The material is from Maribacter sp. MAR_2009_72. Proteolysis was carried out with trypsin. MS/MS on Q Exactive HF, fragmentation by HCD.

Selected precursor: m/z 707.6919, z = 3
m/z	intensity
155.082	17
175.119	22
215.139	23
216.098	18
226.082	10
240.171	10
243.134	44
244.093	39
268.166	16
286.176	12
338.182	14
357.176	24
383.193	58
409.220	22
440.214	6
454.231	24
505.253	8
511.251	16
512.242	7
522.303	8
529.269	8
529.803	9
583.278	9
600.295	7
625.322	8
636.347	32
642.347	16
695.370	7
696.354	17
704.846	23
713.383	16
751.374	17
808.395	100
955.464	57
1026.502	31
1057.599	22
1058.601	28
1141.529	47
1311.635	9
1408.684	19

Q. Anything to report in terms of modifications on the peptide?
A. None to report.

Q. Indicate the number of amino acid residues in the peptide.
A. Its length is 20 residues.

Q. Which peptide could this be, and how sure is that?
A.
1. NEITALAPGIDAFGDNIAYR | firm, 99%

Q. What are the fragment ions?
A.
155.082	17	int PG
175.119	22	y1
215.139	23	int IT
216.098	18	a2
226.082	10	b2-H2O
240.171	10	none
243.134	44	int EI
244.093	39	b2
268.166	16	int PGI
286.176	12	int ITA
338.182	14	y2
357.176	24	b3
383.193	58	int PGID
409.220	22	y3
440.214	6	b4-H2O
454.231	24	int PGIDA
505.253	8	none
511.251	16	b5-H2O
512.242	7	none
522.303	8	y4
529.269	8	none
529.803	9	none
583.278	9	none
600.295	7	none
625.322	8	b6-NH3
636.347	32	y5
642.347	16	b6
695.370	7	b7-H2O
696.354	17	b7-NH3
704.846	23	y13(2+)
713.383	16	b7
751.374	17	y6
808.395	100	y7
955.464	57	y8
1026.502	31	y9
1057.599	22	none
1058.601	28	none
1141.529	47	y10
1311.635	9	y12
1408.684	19	y13